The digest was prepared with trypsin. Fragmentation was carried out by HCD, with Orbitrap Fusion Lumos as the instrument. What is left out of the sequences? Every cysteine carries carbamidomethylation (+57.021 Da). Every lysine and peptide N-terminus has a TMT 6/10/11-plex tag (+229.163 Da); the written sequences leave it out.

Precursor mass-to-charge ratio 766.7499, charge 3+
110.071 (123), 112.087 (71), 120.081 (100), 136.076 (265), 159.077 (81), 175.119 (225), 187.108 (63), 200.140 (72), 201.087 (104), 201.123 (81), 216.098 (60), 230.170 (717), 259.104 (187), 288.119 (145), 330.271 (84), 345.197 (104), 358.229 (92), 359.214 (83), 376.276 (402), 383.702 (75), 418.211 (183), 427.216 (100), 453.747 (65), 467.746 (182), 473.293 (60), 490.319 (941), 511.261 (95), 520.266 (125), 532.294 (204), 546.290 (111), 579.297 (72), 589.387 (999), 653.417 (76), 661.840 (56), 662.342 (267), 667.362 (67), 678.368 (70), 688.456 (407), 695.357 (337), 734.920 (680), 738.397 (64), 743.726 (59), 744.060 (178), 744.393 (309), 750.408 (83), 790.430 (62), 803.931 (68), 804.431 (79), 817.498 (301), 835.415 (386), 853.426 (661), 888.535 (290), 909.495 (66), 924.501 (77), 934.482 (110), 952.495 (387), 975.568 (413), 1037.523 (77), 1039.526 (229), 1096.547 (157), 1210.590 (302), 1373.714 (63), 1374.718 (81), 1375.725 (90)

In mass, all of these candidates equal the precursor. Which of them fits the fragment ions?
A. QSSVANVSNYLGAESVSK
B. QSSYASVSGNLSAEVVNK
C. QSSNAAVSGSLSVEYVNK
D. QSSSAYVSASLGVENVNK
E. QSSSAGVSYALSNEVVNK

Answer: B
For the b and y ions, the match counts are 4 for A, 15 for B, 5 for C, 8 for D and 8 for E.

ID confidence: 0.99
Peak labels:
* 376.276 = y1 +K
* 490.319 = y2 +N
* 589.387 = y3 +V
* 688.456 = y4 +V
* 817.498 = y5 +E
* 888.535 = y6 +A
* 975.568 = y7 +S
* 358.229 = b1 +Q
* 532.294 = b3 +SS
* 695.357 = b4 +Y
* 853.426 = b6 +AS
* 952.495 = b7 +V
* 1039.526 = b8 +S
* 1096.547 = b9 +G
* 1210.590 = b10 +N
* 473.293 = y2-NH3
* 835.415 = b6-H2O
* 934.482 = b7-H2O
* 667.362 = a4
* 924.501 = a7
* 159.077 = int. AS
* 187.108 = int. SV
* 201.087 = int. AE
* 201.123 = int. LS
* 259.104 = int. SGN
* 288.119 = int. SAE
* 136.076 = immonium Y
* 230.170 = cleaved tag